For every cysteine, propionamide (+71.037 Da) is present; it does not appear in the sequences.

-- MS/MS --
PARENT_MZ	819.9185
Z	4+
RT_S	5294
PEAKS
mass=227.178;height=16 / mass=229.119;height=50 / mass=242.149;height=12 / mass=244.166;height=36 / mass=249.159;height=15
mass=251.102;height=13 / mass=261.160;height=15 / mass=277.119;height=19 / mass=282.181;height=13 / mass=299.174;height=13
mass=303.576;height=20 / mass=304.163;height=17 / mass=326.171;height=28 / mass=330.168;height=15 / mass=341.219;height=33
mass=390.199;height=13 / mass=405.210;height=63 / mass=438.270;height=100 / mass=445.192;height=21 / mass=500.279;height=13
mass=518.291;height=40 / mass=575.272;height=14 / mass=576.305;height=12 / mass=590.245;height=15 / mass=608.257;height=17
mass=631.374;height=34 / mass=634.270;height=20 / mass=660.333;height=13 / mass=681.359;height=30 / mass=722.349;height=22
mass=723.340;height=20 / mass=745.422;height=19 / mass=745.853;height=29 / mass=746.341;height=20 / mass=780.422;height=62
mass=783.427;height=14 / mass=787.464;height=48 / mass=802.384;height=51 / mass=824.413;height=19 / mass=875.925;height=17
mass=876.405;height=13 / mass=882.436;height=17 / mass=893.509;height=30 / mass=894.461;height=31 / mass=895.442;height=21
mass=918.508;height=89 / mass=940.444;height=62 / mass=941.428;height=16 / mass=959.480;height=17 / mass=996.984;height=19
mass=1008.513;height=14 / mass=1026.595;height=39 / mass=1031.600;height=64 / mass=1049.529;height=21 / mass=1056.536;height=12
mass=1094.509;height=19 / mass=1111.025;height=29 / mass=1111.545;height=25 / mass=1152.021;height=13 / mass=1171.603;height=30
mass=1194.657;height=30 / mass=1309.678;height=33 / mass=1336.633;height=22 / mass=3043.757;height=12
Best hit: PLSSYGMDSRPPMAIFELLDYIVNEPPPK 99%
Mods: none
Theoretical neutral mass: 3275.6247 Da
Precursor mass error: +6.2 ppm
Explained intensity: 32%
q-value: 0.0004
From protein: Dual specificity mitogen-activated protein kinase kinase 1 (MAP2K1, A0AAA9TQR1)
Position in protein: 296-324
Species: Bos taurus
Neutral mass: 3275.645 Da
Residues whose order the peaks leave open: P1-R10, P11-A14, N24-E25, P28-K29
Peak identities:
| m/z | ion |
|---|---|
| 244.17 | y2 |
| 341.22 | y3 |
| 438.27 | y4 |
| 681.36 | y6 |
| 780.42 | y7 |
| 893.51 | y8 |
| 1171.60 | y10 |
| 1094.51 | b10 |
| 745.85 | b14++ |
| 802.38 | b15++ |
| 875.93 | b16++ |
| 940.44 | b17++ |
| 996.98 | b18++ |
| 1111.03 | b20++ |

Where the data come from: The specimen is from Bos taurus. The enzyme used for digestion was trypsin. Spectra were acquired on Q Exactive HF.